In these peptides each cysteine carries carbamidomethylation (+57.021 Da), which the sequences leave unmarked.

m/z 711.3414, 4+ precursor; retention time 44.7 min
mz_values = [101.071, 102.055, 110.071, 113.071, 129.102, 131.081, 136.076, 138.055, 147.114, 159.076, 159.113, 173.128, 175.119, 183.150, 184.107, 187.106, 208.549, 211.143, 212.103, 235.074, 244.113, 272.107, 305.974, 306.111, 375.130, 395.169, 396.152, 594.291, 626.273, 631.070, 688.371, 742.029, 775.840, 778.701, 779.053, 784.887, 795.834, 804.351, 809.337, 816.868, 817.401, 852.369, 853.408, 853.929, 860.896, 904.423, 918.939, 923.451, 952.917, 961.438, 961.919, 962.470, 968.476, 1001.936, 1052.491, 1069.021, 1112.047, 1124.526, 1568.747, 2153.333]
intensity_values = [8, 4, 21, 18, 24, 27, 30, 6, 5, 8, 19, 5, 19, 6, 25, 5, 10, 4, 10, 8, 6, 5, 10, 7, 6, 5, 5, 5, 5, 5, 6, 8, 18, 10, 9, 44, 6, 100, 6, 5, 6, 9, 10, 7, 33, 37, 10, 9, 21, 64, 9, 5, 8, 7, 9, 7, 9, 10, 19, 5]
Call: SAM[Oxidation]SVQSSLVMHPIYAYGSEEQRQK
Conf.: 0.90
Close rivals: none in contention
Formula: C121H192N34O41S2
Calculated monoisotopic mass: 2841.3426 Da
Mass error: -2.1 ppm
Backbone bonds with an ion: 11 of 24
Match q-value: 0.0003
Protein: Glutaryl-CoA dehydrogenase, mitochondrial (GCDH, Q92947)
Residues: 139-163
Measured neutral mass: 2841.336 Da
Fragment ions: 101.07 immonium Q; 102.06 immonium E; 110.07 immonium H; 129.10 y1-H2O; 131.08 a2; 136.08 immonium Y; 147.11 y1; 159.08 b2; 306.11 b3; 375.13 b4-H2O; 688.37 y5; 784.89 y13^2; 817.40 y6; 853.41 y14^2; 918.94 y15^2; 961.44 b18-NH3^2; 968.48 y16^2; 1112.05 y19^2; 1124.53 y9; 1568.75 y13

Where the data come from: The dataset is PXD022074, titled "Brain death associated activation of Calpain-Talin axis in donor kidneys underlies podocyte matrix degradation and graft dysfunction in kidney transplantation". The sample material stems from Homo sapiens. Conditions of this sample: run type: fraction series; material: kidney cortex biopsy, pooled; fraction: gel slice 15. The digest was prepared with trypsin. Mass spectrometer used: Q Exactive HF.